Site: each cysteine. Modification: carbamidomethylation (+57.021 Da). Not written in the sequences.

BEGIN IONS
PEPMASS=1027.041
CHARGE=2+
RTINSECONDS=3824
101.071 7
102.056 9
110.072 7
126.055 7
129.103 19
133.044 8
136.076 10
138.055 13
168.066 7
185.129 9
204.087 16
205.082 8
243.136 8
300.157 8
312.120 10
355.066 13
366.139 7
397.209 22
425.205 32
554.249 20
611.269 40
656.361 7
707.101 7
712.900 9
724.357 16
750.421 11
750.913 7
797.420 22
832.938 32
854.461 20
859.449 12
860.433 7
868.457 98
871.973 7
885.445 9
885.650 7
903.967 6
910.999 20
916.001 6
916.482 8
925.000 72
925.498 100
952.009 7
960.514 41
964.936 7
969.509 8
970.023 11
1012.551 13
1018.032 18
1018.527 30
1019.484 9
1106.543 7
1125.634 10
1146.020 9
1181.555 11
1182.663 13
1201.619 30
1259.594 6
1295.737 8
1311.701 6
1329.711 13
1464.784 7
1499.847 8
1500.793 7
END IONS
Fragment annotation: 205.082 (y2 +AD); 860.433 (y9); 1201.619 (y12 +GQR); 1329.711 (y13 +K); 750.421 (y15^2+ +GL); 312.120 (b3 +[-17.0265]-QAE); 425.205 (b4 +I); 554.249 (b5 +E); 611.269 (b6 +G); 724.357 (b7 +L); 1464.784 (b14); 797.420 (b15^2+ +E); 832.938 (b16^2+ +A); 868.457 (b17^2+ +A); 925.000 (b18^2+ +I); 960.514 (b19^2+ +A); 300.157 (y3-H2O); 1311.701 (y13-H2O); 656.361 (y13-H2O^2+); 712.900 (y14-H2O^2+); 859.449 (b17-H2O^2+); 916.001 (b18-H2O^2+); 916.482 (b18-NH3^2+); 952.009 (b19-NH3^2+); 397.209 (a4); 1018.032 (prec-H2O^2+); 1018.527 (prec-NH3^2+); 185.129 (internal-AI); 243.136 (internal-EI); 101.071 (Imm-Q); 102.056 (Imm-E); 925.498 (b18^2+ 13C)
Ranking: {"[-17.0265]-QAEIEGLKGQRASLEAAIAD": "confident, 99%"}
Molecular formula: C87H145N25O32; Calculated mass: 2052.0487 Da; Matched intensity: 70%; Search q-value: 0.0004; Neutral mass: 2052.067 Da; Order not shown by the fragments: Q1-E3, G9-R11, A12-L14

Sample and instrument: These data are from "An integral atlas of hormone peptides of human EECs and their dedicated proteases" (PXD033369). Taxon: Homo sapiens. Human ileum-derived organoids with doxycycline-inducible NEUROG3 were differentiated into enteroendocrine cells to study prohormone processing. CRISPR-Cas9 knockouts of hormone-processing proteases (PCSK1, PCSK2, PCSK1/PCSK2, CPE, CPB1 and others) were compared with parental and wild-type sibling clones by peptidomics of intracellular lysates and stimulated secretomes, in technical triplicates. Lysates: urea lysis, methanol/chloroform peptide extraction; supernatants acidified. Reduction/alkylation, Oasis HLB SPE. Nano-LC C18 (Poroshell 50 cm), 95 min gradient, Orbitrap Exploris 480 DDA, stepped HCD. Conditions of this sample: genotype: wild type. These are peptides measured without any protease digest. Spectrometer: Orbitrap Exploris 480.